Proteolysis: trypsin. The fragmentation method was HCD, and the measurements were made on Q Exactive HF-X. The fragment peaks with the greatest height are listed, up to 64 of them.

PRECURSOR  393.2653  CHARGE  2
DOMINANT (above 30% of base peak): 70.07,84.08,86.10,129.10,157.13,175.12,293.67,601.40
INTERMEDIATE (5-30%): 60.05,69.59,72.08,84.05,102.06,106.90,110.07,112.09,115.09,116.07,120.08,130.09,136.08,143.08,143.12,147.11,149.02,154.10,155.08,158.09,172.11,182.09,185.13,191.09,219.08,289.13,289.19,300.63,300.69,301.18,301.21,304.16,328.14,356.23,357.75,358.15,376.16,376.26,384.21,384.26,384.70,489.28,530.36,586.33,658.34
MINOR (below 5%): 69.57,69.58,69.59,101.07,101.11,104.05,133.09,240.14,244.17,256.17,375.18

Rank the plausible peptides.
AIALKAAK
How sure: high

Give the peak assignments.
84.08 -> imm K-NH3 | 86.10 -> imm L/I | 101.11 -> imm K | 129.10 -> y(1)-H2O+ | 130.09 -> y(1)-NH3+ | 147.11 -> y(1)+ | 157.13 -> a(2)+ | 185.13 -> b(2)+ | 256.17 -> b(3)+ | 289.19 -> y(3)+ | 301.21 -> y(6)++ | 357.75 -> y(7)++ | 384.26 -> precursor-H2O++ | 530.36 -> y(5)+ | 601.40 -> y(6)+

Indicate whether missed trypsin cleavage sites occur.
Yes, 1; the enzyme did not cut after K5.

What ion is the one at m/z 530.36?
The signal at m/z 530.36 is annotated y(5)+: the last 5 residues (LKAAK), charge 1+.

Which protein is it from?
Hydroxysteroid dehydrogenase-like protein 2 (HSDL2, Q6YN16), residues 25 to 32.

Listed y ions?
y1, y3, y5, y6 and y7.